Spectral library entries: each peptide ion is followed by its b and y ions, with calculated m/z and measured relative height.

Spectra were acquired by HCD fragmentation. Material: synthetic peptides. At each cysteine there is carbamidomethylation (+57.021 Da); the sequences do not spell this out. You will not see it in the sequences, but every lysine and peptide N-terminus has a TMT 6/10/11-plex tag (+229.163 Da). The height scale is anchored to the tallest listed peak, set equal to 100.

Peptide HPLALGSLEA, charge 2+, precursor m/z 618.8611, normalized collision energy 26
219.098(10) [y2]
332.182(7) [y3]
367.229(20) [b1]
381.247(13) [b5²⁺]
409.758(26) [b6²⁺]
453.274(70) [b7²⁺]
476.235(2) [y5]
509.816(19) [b8²⁺]
574.337(100) [b9²⁺]
577.366(13) [b3]
589.319(7) [y6]
648.403(21) [b4]
660.356(1) [y7]
761.487(23) [b5]
818.509(12) [b6]
870.493(5) [y9]
905.541(20) [b7]
1018.625(15) [b8]

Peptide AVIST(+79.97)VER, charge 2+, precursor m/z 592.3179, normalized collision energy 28
175.119(100) [y1]
301.207(31) [b1]
304.162(38) [y2]
400.276(31) [b2]
403.230(80) [y3]
513.360(29) [b3]
600.392(12) [b4]
883.428(5) [y7]
1009.517(15) [b7]

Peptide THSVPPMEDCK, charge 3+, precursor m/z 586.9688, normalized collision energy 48
234.642(32) [b2²⁺]
268.657(2) [y2²⁺]
278.158(32) [b3²⁺]
327.692(8) [b4²⁺]
331.218(65) [b1]
376.219(2) [b5²⁺]
376.276(41) [y1]
468.277(70) [b2]
504.738(6) [y6²⁺]
536.306(69) [y2]
553.265(4) [y7²⁺]
555.309(100) [b3]
651.333(33) [y3]
654.377(23) [b4]
780.376(32) [y4]
911.416(18) [y5]
1008.469(8) [y6]

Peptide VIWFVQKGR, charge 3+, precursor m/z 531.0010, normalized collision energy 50
175.119(29) [y1]
232.140(10) [y2]
329.239(100) [b1]
408.766(2) [y5²⁺]
442.323(87) [b2]
482.301(3) [y6²⁺]
575.340(3) [y7²⁺]
589.398(3) [y3]
628.402(34) [b3]
631.882(1) [y8²⁺]
717.457(6) [y4]
775.470(13) [b4]
816.525(6) [y5]
874.539(3) [b5]
963.594(10) [y6]
1149.673(7) [y7]

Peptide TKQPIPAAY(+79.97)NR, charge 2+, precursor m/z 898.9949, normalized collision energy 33
175.119(25) [y1]
289.162(5) [y2]
331.218(7) [b1]
513.839(12) [b5²⁺]
532.192(6) [y3]
603.229(8) [y4]
633.403(5) [b8²⁺]
674.266(3) [y5]
688.476(30) [b2]
733.890(16) [y10²⁺]
754.918(3) [b9²⁺]
771.319(100) [y6]
811.939(11) [b10²⁺]
816.534(58) [b3]
884.403(4) [y7]
913.587(8) [b4]
981.455(52) [y8]
1026.671(77) [b5]
1194.761(7) [b7]
1466.772(4) [y10]
1622.871(13) [b10]

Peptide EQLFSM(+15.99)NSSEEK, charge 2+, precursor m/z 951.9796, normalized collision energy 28
359.213(84) [b1]
376.276(95) [y1]
487.271(89) [b2]
505.318(61) [y2]
600.355(100) [b3]
634.361(18) [y3]
708.848(3) [y10²⁺]
721.393(25) [y4]
747.424(79) [b4]
808.425(33) [y5]
834.456(38) [b5]
922.468(41) [y6]
981.491(7) [b6]
1069.503(10) [y7]
1095.534(8) [b7]
1156.535(28) [y8]
1182.566(5) [b8]
1269.598(3) [b9]
1303.604(21) [y9]
1398.641(5) [b10]
1416.688(10) [y10]
1527.683(7) [b11]
1544.746(7) [y11]

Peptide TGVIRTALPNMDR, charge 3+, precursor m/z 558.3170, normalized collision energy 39
175.119(100) [y1]
290.146(5) [y2]
316.645(5) [y5²⁺]
331.218(10) [b1]
378.750(12) [b5²⁺]
388.239(16) [b2]
421.186(4) [y3]
464.793(17) [b7²⁺]
487.308(51) [b3]
521.335(24) [b8²⁺]
535.229(11) [y4]
569.861(4) [b9²⁺]
600.392(17) [b4]
626.882(27) [b10²⁺]
632.282(60) [y5]
643.356(6) [y11²⁺]
671.867(5) [y12²⁺]
692.403(4) [b11²⁺]
745.366(13) [y6]
749.916(19) [b12²⁺]
816.403(16) [y7]
857.541(2) [b6]
917.451(24) [y8]
1252.757(2) [b10]
1342.726(4) [y12]

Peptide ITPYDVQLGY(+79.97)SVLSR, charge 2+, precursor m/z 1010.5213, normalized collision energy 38
175.119(29) [y1]
262.151(20) [y2]
343.254(100) [b1]
375.235(13) [y3]
444.302(84) [b2]
474.303(7) [y4]
561.336(7) [y5]
704.418(7) [b4]
804.365(3) [y6]
819.445(56) [b5]
839.398(1) [y14²⁺]
861.387(17) [y7]
918.513(15) [b6]
974.471(14) [y8]
1046.572(20) [b7]
1102.529(2) [y9]
1159.656(10) [b8]
1201.598(39) [y10]
1216.677(3) [b9]
1316.625(9) [y11]
1459.707(2) [b10]
1546.739(2) [b11]
1576.741(26) [y13]
1677.788(8) [y14]

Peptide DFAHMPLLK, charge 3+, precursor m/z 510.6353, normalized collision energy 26
301.726(1) [y3²⁺]
345.197(1) [b1]
350.252(67) [y4²⁺]
350.684(100) [b4²⁺]
376.276(14) [y1]
415.772(11) [y5²⁺]
416.205(38) [b5²⁺]
464.731(4) [b6²⁺]
489.360(27) [y2]
492.266(1) [b2]
521.273(9) [b7²⁺]
563.303(19) [b3]
577.815(3) [b8²⁺]
602.444(10) [y3]
699.497(81) [y4]
700.362(32) [b4]
830.537(4) [y5]
831.402(31) [b5]

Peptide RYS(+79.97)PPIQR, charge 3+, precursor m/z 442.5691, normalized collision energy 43
175.119(78) [y1]
193.639(100) [b1²⁺]
257.161(5) [y4²⁺]
275.171(12) [b2²⁺]
303.178(10) [y2]
305.687(5) [y5²⁺]
386.271(17) [b1]
416.262(20) [y3]
513.314(62) [y4]
610.367(32) [y5]

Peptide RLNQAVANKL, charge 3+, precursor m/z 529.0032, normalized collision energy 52
132.102(6) [y1]
193.639(43) [b1²⁺]
250.181(3) [b2²⁺]
302.205(1) [y3²⁺]
307.203(62) [b3²⁺]
371.232(100) [b4²⁺]
386.271(47) [b1]
406.751(67) [b5²⁺]
456.285(24) [b6²⁺]
489.360(39) [y2]
491.803(4) [b7²⁺]
499.355(20) [b2]
548.825(2) [b8²⁺]
603.403(26) [y3]
613.398(68) [b3]
674.440(34) [y4]
727.454(2) [b9²⁺]
741.457(31) [b4]
773.508(6) [y5]
812.494(21) [b5]
844.545(2) [y6]
911.562(7) [b6]
982.600(2) [b7]
1096.642(6) [b8]